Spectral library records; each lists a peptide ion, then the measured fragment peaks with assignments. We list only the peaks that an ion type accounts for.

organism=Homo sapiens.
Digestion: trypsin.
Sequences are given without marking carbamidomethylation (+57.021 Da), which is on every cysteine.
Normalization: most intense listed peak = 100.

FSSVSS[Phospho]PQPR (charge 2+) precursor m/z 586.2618
235.104	10	b(2)
272.172	15	y(2)
304.129	29	b(3)-H2O
322.143	4	b(3)
376.159	10	y(6)^2+
393.211	6	a(4)
403.195	14	b(4)-H2O
420.226	4	y(8)-H3PO4^2+
421.211	5	b(4)
460.207	17	y(8)-H2O^2+
469.214	5	y(8)^2+
497.283	50	y(4)
508.242	3	b(5)
512.720	7	y(9)^2+
566.311	8	y(5)-H3PO4
577.251	6	prec-H2O^2+
577.260	7	b(6)-H3PO4
577.758	8	prec-NH3^2+
653.338	45	y(6)-H3PO4
664.290	21	y(5)
751.316	100	y(6)
752.409	9	y(7)-H3PO4
839.440	26	y(8)-H3PO4
850.388	34	y(7)
926.469	8	y(9)-H3PO4
937.417	67	y(8)
1006.430	3	y(9)-H2O
1024.445	31	y(9)
How sure: almost certain

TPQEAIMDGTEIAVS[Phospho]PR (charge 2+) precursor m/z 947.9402
439.171	24	y(3)
456.215	9	b(4)
527.242	21	b(5)
609.274	34	y(5)
612.334	5	a(6)
640.336	32	b(6)
771.373	8	b(7)
848.890	16	y(15)^2+
851.403	12	y(7)
854.480	15	y(8)-H3PO4
886.387	6	b(8)
898.952	48	prec-H3PO4^2+
899.448	100	prec-H3PO4^2+ iso1
939.424	11	prec-NH3^2+
952.451	4	y(8)
1044.476	12	b(10)
1157.548	7	y(11)-H3PO4
1525.745	6	b(15)-H3PO4
How sure: almost certain